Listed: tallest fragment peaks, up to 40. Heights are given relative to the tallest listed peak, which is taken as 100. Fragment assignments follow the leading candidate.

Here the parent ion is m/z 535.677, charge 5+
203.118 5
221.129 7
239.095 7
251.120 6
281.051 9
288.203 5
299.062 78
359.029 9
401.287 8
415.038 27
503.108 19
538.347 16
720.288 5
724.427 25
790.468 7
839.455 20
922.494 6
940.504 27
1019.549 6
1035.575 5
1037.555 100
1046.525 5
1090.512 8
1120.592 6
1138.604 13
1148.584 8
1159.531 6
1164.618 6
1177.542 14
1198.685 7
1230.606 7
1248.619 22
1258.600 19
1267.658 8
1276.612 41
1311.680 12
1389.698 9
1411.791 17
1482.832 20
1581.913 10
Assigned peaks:
* 288.203 = y2
* 401.287 = y3
* 538.347 = y4
* 724.427 = y5
* 839.455 = y6
* 940.504 = y7
* 1037.555 = y8
* 1138.604 = y9
* 720.288 = b6
* 1090.512 = b9
* 1177.542 = b10
* 1276.612 = b11
* 1389.698 = b12
* 922.494 = y7-H2O
* 1019.549 = y8-H2O
* 1120.592 = y9-H2O
* 1267.658 = y10-H2O
* 1159.531 = b10-H2O
* 1258.600 = b11-H2O
* 1248.619 = a11
Peptide matches:
  MAHQHDKLESVIFTPTDWHLLR (firm)
Share of listed intensity explained: 57%; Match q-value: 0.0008; Measured neutral mass: 2673.349 Da

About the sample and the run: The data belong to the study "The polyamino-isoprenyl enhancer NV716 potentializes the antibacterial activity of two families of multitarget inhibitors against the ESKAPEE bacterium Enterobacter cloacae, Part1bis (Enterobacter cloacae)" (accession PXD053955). Taxon: Enterobacter cloacae. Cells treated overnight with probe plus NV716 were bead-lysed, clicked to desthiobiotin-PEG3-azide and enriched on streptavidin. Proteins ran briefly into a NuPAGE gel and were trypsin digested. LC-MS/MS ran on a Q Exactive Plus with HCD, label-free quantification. The proteins were cleaved with trypsin. What were the spectra measured on? Q Exactive Plus. Note that fragments of known charge are reported as if singly charged.